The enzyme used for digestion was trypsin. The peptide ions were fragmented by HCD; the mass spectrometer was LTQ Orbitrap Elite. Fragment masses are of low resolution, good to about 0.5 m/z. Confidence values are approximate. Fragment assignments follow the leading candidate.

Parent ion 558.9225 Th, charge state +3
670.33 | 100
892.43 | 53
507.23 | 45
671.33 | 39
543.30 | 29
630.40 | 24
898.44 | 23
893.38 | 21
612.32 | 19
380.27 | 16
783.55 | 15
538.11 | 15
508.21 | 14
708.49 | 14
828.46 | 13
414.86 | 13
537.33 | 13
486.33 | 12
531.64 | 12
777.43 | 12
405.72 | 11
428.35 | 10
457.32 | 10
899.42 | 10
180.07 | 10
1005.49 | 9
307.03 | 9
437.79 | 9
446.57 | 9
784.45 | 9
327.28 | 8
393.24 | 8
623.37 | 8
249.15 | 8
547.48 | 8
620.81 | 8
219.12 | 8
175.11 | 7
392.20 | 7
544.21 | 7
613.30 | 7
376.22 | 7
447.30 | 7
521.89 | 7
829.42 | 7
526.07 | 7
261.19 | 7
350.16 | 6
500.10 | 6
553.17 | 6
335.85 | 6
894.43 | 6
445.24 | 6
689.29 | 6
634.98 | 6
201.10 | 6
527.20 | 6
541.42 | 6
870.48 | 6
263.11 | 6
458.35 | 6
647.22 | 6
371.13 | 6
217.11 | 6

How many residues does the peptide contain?
Length: 13 residues.

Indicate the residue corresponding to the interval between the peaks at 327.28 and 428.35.
Observed difference: 101.07. Matching residue: threonine (T). Residue mass: 101.05.

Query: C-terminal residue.
It is arginine (R).

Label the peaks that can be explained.
y1 +R = 175.11 | y2 +W[Dioxidation] = 393.24 | y3 +N = 507.23 | y4 +Y = 670.33 | y5 +L = 783.55 | y5 2+ = 392.20 | y6 +D = 898.44 | b3 +RGL = 327.28 | b4 +T = 428.35 | b5 +D = 543.30 | b6 +S = 630.40 | b7 +M[Oxidation] = 777.43 | b8 +D = 892.43 | b8 2+ = 446.57 | b9 +L = 1005.49 | y2-NH3 = 376.22 | b6-H2O = 612.32 | b7-H2O 2+ = 380.27 | b8-H2O 2+ = 437.79 | y3 iso1 = 508.21 | b5 iso1 = 544.21 | y4 iso1 = 671.33 | y5 iso1 = 784.45 | b8 iso1 = 893.38 | y6 iso1 = 899.42

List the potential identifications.
* RGLTDSM[Oxidation]DLYNW[Dioxidation]R (strong, 90%)

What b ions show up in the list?
b3, b4, b5, b6, b7, b8 and b9.

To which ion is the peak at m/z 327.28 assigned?
m/z 327.28 corresponds to b3, i.e. the first 3 residues (RGL), charge 1+.